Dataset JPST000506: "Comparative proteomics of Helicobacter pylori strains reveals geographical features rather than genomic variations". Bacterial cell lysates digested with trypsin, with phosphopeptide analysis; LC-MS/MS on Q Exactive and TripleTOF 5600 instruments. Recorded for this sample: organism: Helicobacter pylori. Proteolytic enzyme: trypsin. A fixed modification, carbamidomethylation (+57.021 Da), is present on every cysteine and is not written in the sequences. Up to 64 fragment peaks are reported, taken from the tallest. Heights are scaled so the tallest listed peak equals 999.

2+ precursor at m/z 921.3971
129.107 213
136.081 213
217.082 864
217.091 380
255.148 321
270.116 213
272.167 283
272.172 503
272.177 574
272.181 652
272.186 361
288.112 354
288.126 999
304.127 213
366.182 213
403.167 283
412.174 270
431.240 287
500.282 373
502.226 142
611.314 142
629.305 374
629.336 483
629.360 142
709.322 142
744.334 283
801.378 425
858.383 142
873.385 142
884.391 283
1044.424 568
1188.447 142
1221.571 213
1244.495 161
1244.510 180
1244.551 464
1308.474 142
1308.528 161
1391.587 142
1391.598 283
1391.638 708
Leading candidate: TDAVFSLCM[Oxidation]GDEVEPR 99%
PTMs: oxidation on M9 | Monoisotopic mass: 1840.7972 Da | Precursor mass error: -9.5 ppm | Share of listed intensity explained: 46% | Bond coverage: 9 of 15 | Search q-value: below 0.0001 | Protein match: DNA gyrase subunit B (gyrB, P55992) | Residues: 742-757 | Taxon: Helicobacter pylori | Precursor neutral mass: 1840.780 Da | Residues whose order the peaks leave open: T1-D2, V4-F5, L7-M9, V13-E14, P15-R16
Marked peaks: 217.082: b2+; 255.148: y2-NH3+; 270.116: b3-H2O+; 272.172: y2+; 288.126: b3+; 500.282: y4+; 611.314: y5-H2O+; 629.336: y5+; 744.334: y6+; 801.378: y7+; 1221.571: y10+; 1244.551: y11-CH4SO+; 1308.528: y11+; 1391.638: y12-CH4SO+